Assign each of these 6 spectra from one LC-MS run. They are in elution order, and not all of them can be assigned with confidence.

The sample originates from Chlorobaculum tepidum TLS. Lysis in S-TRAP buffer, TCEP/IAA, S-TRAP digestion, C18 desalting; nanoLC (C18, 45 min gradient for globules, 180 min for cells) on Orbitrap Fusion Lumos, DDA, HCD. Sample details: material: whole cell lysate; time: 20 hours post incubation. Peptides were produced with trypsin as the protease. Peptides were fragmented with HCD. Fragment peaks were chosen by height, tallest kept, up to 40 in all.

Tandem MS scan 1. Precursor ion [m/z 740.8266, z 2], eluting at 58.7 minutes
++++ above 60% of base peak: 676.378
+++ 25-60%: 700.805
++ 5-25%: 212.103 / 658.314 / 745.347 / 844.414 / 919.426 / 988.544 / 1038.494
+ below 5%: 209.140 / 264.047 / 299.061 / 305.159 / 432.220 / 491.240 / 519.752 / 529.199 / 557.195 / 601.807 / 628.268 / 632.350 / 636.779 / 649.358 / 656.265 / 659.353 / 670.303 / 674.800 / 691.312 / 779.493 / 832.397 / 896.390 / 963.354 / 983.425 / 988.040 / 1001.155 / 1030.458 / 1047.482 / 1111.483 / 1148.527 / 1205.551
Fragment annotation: 896.390: y7; 983.425: y8 +S; 1111.483: y9 +Q; 212.103: b2 +NP; 832.397: y7-CH4SO; 919.426: y8-CH4SO; 1047.482: y9-CH4SO; 1148.527: y10-CH4SO; 1205.551: y11-CH4SO; 674.800: y12-H2O++
Candidates:
1) NPGTQSGEW[Dioxidation]M[Oxidation]AVR [0.35]

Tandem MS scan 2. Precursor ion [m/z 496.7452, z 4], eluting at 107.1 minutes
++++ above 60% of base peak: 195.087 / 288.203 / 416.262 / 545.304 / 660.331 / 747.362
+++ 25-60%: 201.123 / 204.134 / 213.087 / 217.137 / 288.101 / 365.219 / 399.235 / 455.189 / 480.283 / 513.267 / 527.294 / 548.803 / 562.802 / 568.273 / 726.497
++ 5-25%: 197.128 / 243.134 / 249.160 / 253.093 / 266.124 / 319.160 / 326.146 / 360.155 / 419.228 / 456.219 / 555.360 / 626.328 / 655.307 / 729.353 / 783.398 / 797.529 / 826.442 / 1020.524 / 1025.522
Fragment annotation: 204.134: y2 +GK; 319.160: y3 +N[Deamidated]; 456.219: y4 +H; 626.328: y6 +AV; 826.442: y8 +TV; 1020.524: y10 +GH; 783.398: y15++; 288.101: b3-H2O
Candidates:
1) SSMISPDFVGHTVAVHN[Deamidated]GK [0.90]
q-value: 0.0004

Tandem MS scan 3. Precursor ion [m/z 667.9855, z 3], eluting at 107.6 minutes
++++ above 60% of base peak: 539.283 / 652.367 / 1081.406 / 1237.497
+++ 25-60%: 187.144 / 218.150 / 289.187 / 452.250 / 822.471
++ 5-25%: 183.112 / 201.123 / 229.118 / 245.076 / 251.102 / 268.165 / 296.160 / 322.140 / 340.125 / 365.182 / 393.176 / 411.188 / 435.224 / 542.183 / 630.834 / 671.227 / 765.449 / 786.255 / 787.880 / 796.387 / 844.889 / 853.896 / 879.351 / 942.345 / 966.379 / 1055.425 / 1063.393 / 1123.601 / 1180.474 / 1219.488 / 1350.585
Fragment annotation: 218.150: y2 +AK; 289.187: y3 +A; 452.250: y4 +Y; 539.283: y5 +S; 652.367: y6 +L; 765.449: y7 +I; 822.471: y8 +G; 1123.601: y11 +SDV; 630.834: y12++ +H; 796.387: y15++ +ESD; 853.896: y16++ +D; 296.160: b3 +[Glu->pyro-Glu]-EAL; 411.188: b4 +D; 879.351: b8; 966.379: b9 +S; 1081.406: b10 +D; 1180.474: b11 +V; 1237.497: b12 +G; 1350.585: b13 +I; 201.123: y2-NH3; 435.224: y4-NH3; 844.889: y16-H2O++; 393.176: b4-H2O; 1063.393: b10-H2O; 1219.488: b12-H2O; 268.165: a3; 229.118: internal-LD; 245.076: internal-DE; 251.102: internal-SY; 322.140: internal-SYA; 340.125: internal-SDH
Candidates:
1) [Glu->pyro-Glu]-EALDESDHSDVGILSYAAK [0.70]

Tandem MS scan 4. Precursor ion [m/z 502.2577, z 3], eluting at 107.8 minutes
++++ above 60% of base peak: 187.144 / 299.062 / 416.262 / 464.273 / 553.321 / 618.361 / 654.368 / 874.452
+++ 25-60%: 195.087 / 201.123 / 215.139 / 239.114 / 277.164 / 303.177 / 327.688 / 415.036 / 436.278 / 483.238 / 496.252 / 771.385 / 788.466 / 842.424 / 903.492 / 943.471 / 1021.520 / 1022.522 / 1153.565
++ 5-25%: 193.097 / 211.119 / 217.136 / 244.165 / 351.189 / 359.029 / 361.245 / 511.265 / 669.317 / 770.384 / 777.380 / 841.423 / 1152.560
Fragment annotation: 303.177: y2 +QR; 416.262: y3 +L; 553.321: y4 +H; 277.164: y4++; 654.368: y5 +T; 327.688: y5++; 874.452: y7 +GY; 1021.520: y8 +F; 511.265: y8++; 1152.560: y9 +M; 239.114: b2 +HT; 483.238: b4 +IM; 669.317: b6-H2O; 211.119: a2; 1022.522: y8 13C; 1153.565: y9 13C
Candidates:
1) HTIMFGYTHLQR with an M+1 precursor [0.99]
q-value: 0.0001

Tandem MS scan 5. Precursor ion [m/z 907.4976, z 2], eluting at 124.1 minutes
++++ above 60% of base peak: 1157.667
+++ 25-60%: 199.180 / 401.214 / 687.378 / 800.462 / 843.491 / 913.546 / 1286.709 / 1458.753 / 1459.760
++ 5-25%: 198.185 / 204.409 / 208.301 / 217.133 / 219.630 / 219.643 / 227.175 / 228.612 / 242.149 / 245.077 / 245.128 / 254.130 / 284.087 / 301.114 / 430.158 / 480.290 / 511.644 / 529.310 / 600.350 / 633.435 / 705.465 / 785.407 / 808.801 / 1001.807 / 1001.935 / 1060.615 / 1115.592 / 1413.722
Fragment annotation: 401.214: y3 +PER; 529.310: y4 +K; 600.350: y5 +A; 687.378: y6 +S; 800.462: y7 +L; 913.546: y8 +L; 1060.615: y9 +F; 1157.667: y10 +P; 1286.709: y11 +E; 1458.753: y13 +GD; 227.175: b2 +LL; 199.180: a2; 217.133: internal-PF-CO; 242.149: internal-LQ; 245.077: internal-DE; 245.128: internal-PF; 301.114: internal-QGD; 430.158: internal-QGDE; 1459.760: y13 13C
Candidates:
1) LLQGDEPFLLSAKPER with an M+1 precursor [0.99]
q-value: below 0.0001

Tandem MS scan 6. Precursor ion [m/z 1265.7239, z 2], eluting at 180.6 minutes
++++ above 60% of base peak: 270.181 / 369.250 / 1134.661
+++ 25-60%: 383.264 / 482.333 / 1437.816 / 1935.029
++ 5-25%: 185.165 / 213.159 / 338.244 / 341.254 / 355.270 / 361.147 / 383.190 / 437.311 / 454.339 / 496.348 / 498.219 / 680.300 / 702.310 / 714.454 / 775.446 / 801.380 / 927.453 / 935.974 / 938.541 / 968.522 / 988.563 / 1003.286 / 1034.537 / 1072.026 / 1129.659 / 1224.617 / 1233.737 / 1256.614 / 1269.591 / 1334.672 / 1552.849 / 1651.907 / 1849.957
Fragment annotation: 714.454: y7; 938.541: y9 +SH; 1134.661: y11 +PV; 1233.737: y12 +V; 1437.816: y14 +GF; 1552.849: y15 +D; 1651.907: y16 +V; 1935.029: y19 +PGE; 270.181: b3 +GVI; 369.250: b4 +V; 482.333: b5 +I; 341.254: a4; 454.339: a5; 185.165: internal-VI-CO; 213.159: internal-VI; 383.190: internal-PGEV; 498.219: internal-PGEVD
Candidates:
1) GVIVILPGEVDGFVPVSHLLQGGVK with an M+1 precursor [0.90]
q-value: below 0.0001